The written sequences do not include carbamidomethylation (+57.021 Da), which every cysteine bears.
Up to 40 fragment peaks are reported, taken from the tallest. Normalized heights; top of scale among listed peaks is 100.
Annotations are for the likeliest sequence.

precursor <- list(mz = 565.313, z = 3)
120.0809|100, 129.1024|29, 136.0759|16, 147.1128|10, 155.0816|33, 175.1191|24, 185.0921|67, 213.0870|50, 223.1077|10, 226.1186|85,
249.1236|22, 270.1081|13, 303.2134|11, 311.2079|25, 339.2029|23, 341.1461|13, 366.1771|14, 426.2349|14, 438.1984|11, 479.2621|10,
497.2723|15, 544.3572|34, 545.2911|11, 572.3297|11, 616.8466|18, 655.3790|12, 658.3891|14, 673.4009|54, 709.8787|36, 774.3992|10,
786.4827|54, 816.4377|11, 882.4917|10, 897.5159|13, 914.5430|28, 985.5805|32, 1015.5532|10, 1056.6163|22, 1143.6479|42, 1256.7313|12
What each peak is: 147.1128 y1+; 303.2134 y2+; 544.3572 y4+; 673.4009 y5+; 786.4827 y6+; 914.5430 y7+; 985.5805 y8+; 1056.6163 y9+; 1143.6479 y10+; 572.3297 y10++; 1256.7313 y11+; 213.0870 b2+; 438.1984 b5+; 129.1024 y1-H2O+; 897.5159 y7-NH3+; 185.0921 a2+; 155.0816 int PG; 226.1186 int PGA; 270.1081 int DPG; 339.2029 int PGAL; 341.1461 int DPGA; 426.2349 int PGALS; 497.2723 int PGALSA
Candidate: PDPGALSAAQLEQLRK
Posterior probability: 0.99
PTMs: none
Formula: C73H124N22O24
Theoretical neutral mass: 1692.9159 Da
Share of listed intensity explained: 66%
Cleavages seen: 11 of 15
Precursor neutral mass: 1692.917 Da
Residues the ladder does not order: P1-D2, P3-A5, Q13-L14

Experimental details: The sample: run type: standard. The technique used to fragment the peptides was HCD. No biological sample was used; the peptides were synthesised.